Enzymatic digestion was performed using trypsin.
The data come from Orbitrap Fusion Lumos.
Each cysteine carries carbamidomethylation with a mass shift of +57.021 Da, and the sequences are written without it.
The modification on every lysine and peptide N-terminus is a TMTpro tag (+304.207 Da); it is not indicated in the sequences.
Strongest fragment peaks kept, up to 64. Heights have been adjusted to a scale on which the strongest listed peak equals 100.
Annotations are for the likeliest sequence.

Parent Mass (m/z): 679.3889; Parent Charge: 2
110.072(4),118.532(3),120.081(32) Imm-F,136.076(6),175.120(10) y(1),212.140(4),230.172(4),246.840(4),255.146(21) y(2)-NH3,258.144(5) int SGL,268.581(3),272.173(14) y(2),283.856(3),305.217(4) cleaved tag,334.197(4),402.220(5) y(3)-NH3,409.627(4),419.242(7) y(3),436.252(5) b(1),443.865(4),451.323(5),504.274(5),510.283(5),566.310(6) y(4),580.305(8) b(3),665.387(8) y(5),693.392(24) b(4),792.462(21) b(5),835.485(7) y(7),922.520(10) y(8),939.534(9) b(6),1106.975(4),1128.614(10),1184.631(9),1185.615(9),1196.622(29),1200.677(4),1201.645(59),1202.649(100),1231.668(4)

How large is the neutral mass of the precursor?
The m/z less the proton mass (1.00728), all multiplied by 2, is 1356.763 Da.

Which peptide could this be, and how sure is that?
- MSGLVFFPR (confidence 0.99)

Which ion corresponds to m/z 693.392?
m/z 693.392 corresponds to b(4), i.e. the first 4 residues (MSGL), charge 1+.

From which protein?
Nuclease EXOG, mitochondrial (Exog, Q8C163), residues 275 to 283.